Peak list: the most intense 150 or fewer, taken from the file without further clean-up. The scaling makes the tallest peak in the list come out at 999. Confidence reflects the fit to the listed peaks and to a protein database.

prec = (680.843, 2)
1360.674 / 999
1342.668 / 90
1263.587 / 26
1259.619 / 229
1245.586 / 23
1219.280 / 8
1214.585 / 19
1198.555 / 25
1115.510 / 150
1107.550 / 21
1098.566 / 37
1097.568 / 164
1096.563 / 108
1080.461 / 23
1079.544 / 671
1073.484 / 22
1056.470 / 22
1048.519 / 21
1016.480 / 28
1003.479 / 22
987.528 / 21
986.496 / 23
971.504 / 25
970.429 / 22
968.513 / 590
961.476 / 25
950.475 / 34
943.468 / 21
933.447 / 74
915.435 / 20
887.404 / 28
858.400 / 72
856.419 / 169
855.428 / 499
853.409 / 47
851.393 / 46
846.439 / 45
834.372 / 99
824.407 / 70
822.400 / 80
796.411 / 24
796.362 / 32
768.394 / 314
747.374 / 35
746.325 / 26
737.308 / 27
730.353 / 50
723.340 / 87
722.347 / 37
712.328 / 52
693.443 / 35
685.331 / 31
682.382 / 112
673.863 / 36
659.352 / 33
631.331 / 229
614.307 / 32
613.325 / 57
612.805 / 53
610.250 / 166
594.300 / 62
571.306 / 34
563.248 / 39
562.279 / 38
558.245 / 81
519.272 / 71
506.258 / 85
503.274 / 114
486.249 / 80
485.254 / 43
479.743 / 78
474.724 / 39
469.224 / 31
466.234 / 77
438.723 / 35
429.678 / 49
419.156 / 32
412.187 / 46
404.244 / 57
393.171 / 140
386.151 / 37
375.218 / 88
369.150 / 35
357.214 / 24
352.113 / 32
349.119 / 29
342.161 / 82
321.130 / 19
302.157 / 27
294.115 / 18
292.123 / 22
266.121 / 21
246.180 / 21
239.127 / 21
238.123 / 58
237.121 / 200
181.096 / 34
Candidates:
1. TYQISHQQEVK: confident, 99%
PTMs: none; Formula: C59H93N17O20; Monoisotopic mass: 1359.6783 Da; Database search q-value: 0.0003; Precursor neutral mass: 1359.671 Da; Order taken from the database: none
Assignments:
237.121 a2
238.123 a2+i
239.127 a2+2i
246.180 y2
266.121 int(HQ)
357.214 y3-H2O
375.218 y3
393.171 b3
466.234 int(QISH)
486.249 y4-NH3
503.274 y4
506.258 b4
558.245 b9(2+)
613.325 y5-H2O
614.307 y5-NH3
631.331 y5
712.328 b6-H2O
730.353 b6
768.394 y6
855.428 y7
858.400 b7
968.513 y8
1079.544 y9-NH3
1096.563 y9
1115.510 b9
1214.585 b10
1259.619 y10
1360.674 parent

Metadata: The analysed material came from Mus musculus. Experimental condition: material: sperm from caudal epididymis; time: 8 weeks old; multiplexed genotypes: Tmem232 knockout and wild type. Digestion of the proteins employed trypsin. Instrument: timsTOF Pro. The peak lists were processed by MaxQuant, which moves fragments of known charge to their 1+ m/z.